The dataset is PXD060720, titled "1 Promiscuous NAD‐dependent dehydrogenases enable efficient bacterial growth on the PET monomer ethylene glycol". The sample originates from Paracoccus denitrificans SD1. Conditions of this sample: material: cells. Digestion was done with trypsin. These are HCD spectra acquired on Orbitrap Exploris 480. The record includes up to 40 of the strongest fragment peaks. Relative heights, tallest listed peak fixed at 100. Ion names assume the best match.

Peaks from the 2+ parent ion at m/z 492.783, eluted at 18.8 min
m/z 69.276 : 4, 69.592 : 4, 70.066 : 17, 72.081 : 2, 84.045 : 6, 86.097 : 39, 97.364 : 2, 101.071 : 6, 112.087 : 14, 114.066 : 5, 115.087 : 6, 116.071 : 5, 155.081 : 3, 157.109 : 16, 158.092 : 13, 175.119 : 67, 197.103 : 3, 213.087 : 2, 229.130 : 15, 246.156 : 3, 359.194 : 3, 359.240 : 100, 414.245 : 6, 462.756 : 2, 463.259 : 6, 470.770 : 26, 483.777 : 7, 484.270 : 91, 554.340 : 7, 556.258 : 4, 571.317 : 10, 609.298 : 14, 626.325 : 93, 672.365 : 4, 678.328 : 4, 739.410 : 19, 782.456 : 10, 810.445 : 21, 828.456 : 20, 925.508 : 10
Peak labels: y1 175.119; y2 246.156; y3 359.240; y5 571.317; y6 672.365; y8 828.456; b4 414.245; b6 626.325; b7 739.410; b8 810.445; y1-H2O 157.109; y1-NH3 158.092; y2-NH3 229.130; b2-NH3 197.103; b6-NH3 609.298; a8 782.456; parent-H2O 2+ 483.777; parent-NH3 2+ 484.270; internal-PD 213.087; immonium P 70.066; immonium V 72.081; immonium L/I 86.097; immonium R-NH3 112.087
Call: RGVTPDIAR - likely, 70%; or RGVTPDLAR - long shot, 30%
These differ only by I and L, which have the same mass.
Precursor neutral mass: 983.551 Da